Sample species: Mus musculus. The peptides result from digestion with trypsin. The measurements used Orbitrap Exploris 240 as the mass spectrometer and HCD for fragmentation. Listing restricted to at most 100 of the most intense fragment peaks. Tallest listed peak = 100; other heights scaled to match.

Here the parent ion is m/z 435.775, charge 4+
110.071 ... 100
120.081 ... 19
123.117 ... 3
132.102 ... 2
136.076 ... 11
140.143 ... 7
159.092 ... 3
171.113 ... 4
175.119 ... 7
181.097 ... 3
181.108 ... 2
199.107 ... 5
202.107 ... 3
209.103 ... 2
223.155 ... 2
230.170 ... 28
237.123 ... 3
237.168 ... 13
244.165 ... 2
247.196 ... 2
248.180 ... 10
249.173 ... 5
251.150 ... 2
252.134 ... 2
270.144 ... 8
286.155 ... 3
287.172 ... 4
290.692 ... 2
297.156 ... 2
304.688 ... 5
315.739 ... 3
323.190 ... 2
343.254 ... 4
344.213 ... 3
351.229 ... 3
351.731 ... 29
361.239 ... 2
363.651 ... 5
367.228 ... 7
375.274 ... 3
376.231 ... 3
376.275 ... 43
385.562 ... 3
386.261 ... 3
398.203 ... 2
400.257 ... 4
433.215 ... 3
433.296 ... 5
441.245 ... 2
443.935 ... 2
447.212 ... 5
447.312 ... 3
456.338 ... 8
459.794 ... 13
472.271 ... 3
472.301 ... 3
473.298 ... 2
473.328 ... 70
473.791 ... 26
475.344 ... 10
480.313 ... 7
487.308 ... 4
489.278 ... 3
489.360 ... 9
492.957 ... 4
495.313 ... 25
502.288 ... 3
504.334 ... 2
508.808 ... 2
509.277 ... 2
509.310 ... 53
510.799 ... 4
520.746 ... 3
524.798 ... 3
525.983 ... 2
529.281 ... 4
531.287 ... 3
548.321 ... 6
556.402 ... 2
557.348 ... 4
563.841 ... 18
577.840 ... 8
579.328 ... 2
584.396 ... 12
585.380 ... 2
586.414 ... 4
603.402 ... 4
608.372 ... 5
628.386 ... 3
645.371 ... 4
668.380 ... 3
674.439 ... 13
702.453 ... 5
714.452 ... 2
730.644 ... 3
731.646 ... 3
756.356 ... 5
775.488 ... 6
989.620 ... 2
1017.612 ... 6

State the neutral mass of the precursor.
1739.071 Da, obtained as 4 × (m/z − 1.00728).

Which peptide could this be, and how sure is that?
[TMT6plex]-K[TMT6plex]DPFAHLPK[TMT6plex] (99%)

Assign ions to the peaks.
Imm-H 110.071; Imm-F 120.081; int AH-CO 181.108; int AH 209.103; int HL-CO 223.155; cleaved tag 230.170; y2++ 237.168; int HL 251.150; b2++ 351.731; y1 376.275; b6+++ 385.562; b3++ 400.257; y2 473.328; b4++ 473.791; b5++ 509.310; b6++ 577.840; y3 586.414; b2 702.453; a5 989.620; b5 1017.612

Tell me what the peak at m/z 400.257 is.
Peak at m/z 400.257, assigned b3++: the first 3 residues (KDP), charge 2+.

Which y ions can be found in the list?
y1, y2 and y3.

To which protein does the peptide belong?
Elongation factor 1-gamma (Eef1g, Q9D8N0), residues 277 to 285.